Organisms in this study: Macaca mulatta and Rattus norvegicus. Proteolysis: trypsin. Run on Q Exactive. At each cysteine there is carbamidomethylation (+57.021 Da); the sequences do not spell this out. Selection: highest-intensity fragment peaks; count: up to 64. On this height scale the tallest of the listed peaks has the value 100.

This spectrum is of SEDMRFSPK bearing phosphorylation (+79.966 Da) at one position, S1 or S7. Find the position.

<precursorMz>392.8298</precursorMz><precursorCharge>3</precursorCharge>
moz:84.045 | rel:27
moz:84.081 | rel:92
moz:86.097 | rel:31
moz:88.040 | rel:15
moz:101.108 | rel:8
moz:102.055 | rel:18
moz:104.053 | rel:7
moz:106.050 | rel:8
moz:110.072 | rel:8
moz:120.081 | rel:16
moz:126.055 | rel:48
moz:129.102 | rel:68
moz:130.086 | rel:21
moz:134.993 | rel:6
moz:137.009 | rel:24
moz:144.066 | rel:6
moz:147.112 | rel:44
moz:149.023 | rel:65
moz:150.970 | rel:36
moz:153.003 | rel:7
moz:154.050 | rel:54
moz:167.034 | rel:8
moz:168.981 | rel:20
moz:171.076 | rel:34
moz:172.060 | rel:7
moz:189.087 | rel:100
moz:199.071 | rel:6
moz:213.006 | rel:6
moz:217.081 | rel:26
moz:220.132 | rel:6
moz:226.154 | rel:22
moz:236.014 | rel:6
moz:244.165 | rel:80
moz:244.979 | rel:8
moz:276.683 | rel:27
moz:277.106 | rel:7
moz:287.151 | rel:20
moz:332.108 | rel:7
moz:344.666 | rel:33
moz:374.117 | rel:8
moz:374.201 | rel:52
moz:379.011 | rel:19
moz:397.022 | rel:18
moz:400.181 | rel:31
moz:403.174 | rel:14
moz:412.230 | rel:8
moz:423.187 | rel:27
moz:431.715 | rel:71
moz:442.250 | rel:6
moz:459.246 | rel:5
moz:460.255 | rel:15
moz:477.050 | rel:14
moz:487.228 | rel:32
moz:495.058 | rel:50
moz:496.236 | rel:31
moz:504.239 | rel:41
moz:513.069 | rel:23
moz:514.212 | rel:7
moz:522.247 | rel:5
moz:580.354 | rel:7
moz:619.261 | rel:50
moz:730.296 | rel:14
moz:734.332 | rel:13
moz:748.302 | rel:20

b2 at 217.081, b3 at 332.108 and y6^2 at 423.187: consistent with S7, not with S1. The modified site is S7, giving SEDMRFS(ph)PK.

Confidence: 99%
Peaks accounted for: 147.112 = y1 | 244.165 = y2 | 423.187 = y6^2 | 217.081 = b2 | 332.108 = b3 | 129.102 = y1-H2O | 130.086 = y1-NH3 | 226.154 = y2-H2O | 460.255 = y4-H3PO4 | 374.201 = y6-H3PO4^2 | 431.715 = y7-H3PO4^2 | 496.236 = y8-H3PO4^2 | 199.071 = b2-H2O | 748.302 = b6-H2O | 189.087 = a2 | 403.174 = int. DMR | 84.045 = imm E-H2O | 84.081 = imm K-NH3 | 88.040 = imm D | 101.108 = imm K | 102.055 = imm E | 104.053 = imm M | 120.081 = imm F